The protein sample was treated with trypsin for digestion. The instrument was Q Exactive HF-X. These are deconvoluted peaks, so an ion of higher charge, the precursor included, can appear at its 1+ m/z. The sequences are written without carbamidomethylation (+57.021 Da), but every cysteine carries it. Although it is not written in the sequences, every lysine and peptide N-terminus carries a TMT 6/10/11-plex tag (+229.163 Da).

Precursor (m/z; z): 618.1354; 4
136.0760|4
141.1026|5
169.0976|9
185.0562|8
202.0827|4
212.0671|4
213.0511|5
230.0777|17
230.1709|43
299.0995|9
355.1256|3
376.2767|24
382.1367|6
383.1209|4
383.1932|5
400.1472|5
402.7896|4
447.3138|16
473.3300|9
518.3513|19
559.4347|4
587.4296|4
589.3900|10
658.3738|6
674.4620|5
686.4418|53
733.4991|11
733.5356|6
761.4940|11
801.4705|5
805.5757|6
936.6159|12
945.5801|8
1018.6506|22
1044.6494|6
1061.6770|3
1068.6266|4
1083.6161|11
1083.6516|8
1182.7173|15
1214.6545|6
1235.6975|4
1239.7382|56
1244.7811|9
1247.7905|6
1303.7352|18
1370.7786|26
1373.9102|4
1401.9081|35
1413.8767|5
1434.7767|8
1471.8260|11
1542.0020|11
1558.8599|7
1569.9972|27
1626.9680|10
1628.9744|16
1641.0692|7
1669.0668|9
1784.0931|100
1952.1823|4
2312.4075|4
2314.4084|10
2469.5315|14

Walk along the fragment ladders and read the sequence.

Neutral mass 2468.512 Da (precursor m/z 618.1354, 4+).

The y-ion series, read from the C-terminus, with a start of 19.018 (water plus a proton):
y1 376.2767: +357.2589 = K(+229.16)
y2 447.3138: +71.0371 = A
y3 518.3513: +71.0375 = A
y4 589.3900: +71.0387 = A
y5 686.4418: +97.0518 = P
y6 801.4705: +115.0287 = D
y ion 1068.6266: +267.1561 = a gap, left open
Step from the final y ion to the whole peptide (MH+): 1400.89 = a gap, left open

We read the b series from the N-terminus, starting from a proton (1.007):
b1 587.4296: +586.4223 = K(+229.16) with the terminal +229.16
b2 674.4620: +87.0324 = S
b3 761.4940: +87.0320 = S
b5 945.5801: +184.0861 = possibly P + S (order not shown)
b6 1044.6494: +99.0693 = V
b7 1401.9081: +357.2587 = K(+229.16)
b9 1569.9972: +168.0891 = possibly A + P (order not shown)
b10 1669.0668: +99.0696 = V
b11 1784.0931: +115.0263 = D
b13 1952.1823: +168.0892 = possibly A + P (order not shown)
Difference between MH+ less water and the last b ion: 499.33 = a gap, left open

From these steps alone: KSS[gap 184.0861]VK[gap 168.0891]VDPAAAK.

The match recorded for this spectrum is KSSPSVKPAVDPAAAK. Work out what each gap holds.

184.0861: PS, 184.085 by calculation
168.0891: PA, 168.090 by calculation
Peptide mass: 2468.514 Da (calculated).

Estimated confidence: very strong, 99%
Peak annotations: 141.1026 (int PA-CO), 169.0976 (int PA), 230.1709 (whole tag), 376.2767 (y1), 383.1932 (int PAVD), 447.3138 (y2), 518.3513 (y3), 559.4347 (a1), 587.4296 (b1), 589.3900 (y4), 674.4620 (b2), 686.4418 (y5), 733.4991 (a3), 761.4940 (b3), 801.4705 (y6), 945.5801 (b5), 1044.6494 (b6), 1068.6266 (y9), 1373.9102 (a7), 1401.9081 (b7), 1542.0020 (a9), 1569.9972 (b9), 1641.0692 (a10), 1669.0668 (b10), 1784.0931 (b11), 1952.1823 (b13), 2469.5315 (precursor)